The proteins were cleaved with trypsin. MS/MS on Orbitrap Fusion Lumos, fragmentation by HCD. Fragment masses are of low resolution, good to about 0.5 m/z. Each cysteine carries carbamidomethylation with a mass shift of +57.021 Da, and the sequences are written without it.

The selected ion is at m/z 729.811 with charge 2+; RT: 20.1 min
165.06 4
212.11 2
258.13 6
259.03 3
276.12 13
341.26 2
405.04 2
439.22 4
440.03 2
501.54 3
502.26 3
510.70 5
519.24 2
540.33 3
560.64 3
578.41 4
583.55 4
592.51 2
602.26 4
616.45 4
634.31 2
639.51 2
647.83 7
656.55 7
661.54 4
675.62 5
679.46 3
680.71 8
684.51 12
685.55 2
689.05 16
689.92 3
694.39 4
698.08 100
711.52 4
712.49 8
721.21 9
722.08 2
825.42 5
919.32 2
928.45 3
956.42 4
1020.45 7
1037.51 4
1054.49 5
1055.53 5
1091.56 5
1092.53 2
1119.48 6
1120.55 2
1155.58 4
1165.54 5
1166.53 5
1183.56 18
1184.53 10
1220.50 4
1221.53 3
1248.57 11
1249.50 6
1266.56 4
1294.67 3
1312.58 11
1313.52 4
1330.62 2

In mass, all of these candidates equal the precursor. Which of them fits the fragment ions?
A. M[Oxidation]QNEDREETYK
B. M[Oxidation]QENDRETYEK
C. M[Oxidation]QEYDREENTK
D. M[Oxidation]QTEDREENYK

Which one? B, M[Oxidation]QENDRETYEK. Matched fragment ions of the b and y series: 10 for A, 15 for B, 7 for C and 6 for D.

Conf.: almost certain
Ion assignments: 439.22 -> y3, 540.33 -> y4, 825.42 -> y6, 1054.49 -> y8, 1183.56 -> y9, 519.24 -> b4, 634.31 -> b5, 919.32 -> b7, 1020.45 -> b8, 1312.58 -> b10, 1037.51 -> y8-NH3, 502.26 -> b4-NH3, 276.12 -> b2 or y2, 1184.53 -> y9+i, 1313.52 -> b10+i